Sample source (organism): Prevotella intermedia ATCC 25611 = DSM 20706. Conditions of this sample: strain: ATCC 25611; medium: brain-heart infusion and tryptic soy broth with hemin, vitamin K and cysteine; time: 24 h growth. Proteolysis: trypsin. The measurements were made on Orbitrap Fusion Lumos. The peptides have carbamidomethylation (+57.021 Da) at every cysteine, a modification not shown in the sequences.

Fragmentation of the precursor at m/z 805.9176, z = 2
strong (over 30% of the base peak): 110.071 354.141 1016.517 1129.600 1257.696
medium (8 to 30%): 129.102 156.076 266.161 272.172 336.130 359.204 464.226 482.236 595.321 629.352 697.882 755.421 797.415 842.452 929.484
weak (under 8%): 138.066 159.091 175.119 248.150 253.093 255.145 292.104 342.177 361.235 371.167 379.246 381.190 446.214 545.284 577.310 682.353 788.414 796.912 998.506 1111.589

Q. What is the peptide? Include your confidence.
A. TDHKLSSSPLWSPR, 99%

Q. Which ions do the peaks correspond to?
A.
175.12 y1
272.17 y2
359.20 y3
545.28 y4
755.42 y6
842.45 y7
929.48 y8
1016.52 y9
1129.60 y10
1257.70 y11
629.35 y11++
697.88 y12++
354.14 b3
482.24 b4
595.32 b5
682.35 b6
255.15 y2-NH3
342.18 y3-NH3
998.51 y9-H2O
1111.59 y10-H2O
336.13 b3-H2O
464.23 b4-H2O
577.31 b5-H2O
796.91 precursor-H2O++
253.09 internal DH
266.16 internal HK
379.25 internal HKL
381.19 internal DHK
110.07 imm H
159.09 imm W
797.42 precursor-H2O++ 13C

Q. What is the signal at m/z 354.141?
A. m/z 354.141 represents b3, namely the first 3 residues (TDH), charge 1+.

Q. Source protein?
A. Cell envelope biogenesis protein OmpA (CTM62_09110, A0A2D3L8F9), residues 619 to 632; number of other genes with the same peptide: 12.